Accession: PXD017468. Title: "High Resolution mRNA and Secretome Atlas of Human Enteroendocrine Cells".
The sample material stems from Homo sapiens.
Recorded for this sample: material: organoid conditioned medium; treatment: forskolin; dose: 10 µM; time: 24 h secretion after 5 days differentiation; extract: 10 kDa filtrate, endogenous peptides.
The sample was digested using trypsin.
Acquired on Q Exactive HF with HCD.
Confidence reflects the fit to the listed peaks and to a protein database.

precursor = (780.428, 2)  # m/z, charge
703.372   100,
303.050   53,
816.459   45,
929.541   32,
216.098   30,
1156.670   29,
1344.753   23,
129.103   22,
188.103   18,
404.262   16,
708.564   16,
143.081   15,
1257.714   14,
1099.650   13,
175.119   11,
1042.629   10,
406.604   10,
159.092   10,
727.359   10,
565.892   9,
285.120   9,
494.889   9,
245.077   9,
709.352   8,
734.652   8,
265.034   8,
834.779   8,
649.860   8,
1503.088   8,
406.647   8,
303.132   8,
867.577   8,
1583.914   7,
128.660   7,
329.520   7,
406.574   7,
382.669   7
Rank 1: NTSTGGLLLPSDTKR
Certainty: near certain, 99%
Mods: none
Theoretical neutral mass: 1558.8315 Da
Explained intensity: 59%
Bonds covered: 10 of 14
Protein match: X-ray repair cross-complementing protein 6 (XRCC6, P12956)
Position in protein: 304-318
Organism: Homo sapiens
Termini: one end was not made by the enzyme
Order not fixed by the main ion series: N1-T2, P10-D12, T13-K14
Fragment assignments:
703.372   100 "y6",
303.050   53 "?",
816.459   45 "y7",
929.541   32 "y8",
216.098   30 "b2",
1156.670   29 "y11",
1344.753   23 "y13",
129.103   22 "?",
188.103   18 "a2",
404.262   16 "y3",
708.564   16 "?",
143.081   15 "?",
1257.714   14 "y12",
1099.650   13 "y10",
175.119   11 "y1",
1042.629   10 "y9",
406.604   10 "?",
159.092   10 "?",
727.359   10 "b8-NH3",
565.892   9 "?",
285.120   9 "b3-H2O",
494.889   9 "?",
245.077   9 "?",
709.352   8 "?",
734.652   8 "?",
265.034   8 "?",
834.779   8 "?",
649.860   8 "?",
1503.088   8 "?",
406.647   8 "?",
303.132   8 "b3",
867.577   8 "?",
1583.914   7 "?",
128.660   7 "?",
329.520   7 "?",
406.574   7 "?",
382.669   7 "?"